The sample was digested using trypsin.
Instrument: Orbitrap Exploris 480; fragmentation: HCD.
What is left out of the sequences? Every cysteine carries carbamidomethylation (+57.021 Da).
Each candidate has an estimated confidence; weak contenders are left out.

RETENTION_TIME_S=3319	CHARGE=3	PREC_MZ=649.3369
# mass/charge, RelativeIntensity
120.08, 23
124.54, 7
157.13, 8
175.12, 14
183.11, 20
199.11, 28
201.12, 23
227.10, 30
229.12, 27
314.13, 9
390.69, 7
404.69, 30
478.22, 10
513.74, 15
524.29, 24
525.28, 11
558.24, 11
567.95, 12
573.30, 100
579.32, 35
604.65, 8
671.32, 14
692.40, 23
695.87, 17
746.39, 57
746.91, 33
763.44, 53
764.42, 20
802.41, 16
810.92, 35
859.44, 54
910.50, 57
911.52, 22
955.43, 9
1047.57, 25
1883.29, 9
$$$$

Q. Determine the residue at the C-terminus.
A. It is arginine (R).

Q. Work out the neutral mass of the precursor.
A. (m/z − 1.00728) × 3 = 1944.989 Da.

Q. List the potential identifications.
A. LDPETTELHFALGSLFR
Confidence: confident
Not ruled out: none

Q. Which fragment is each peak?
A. immonium F 120.08, y1+ 175.12, int. PE-CO 199.11, a2+ 201.12, int. PE 227.10, b2+ 229.12, y9++ 524.29, int. PETTE 558.24, y15+++ 573.30, y5+ 579.32, int. PETTEL 671.32, y6+ 692.40, y12++ 695.87, y13++ 746.39, y7+ 763.44, y14-NH3++ 802.41, y14++ 810.92, y15++ 859.44, y8+ 910.50, y9+ 1047.57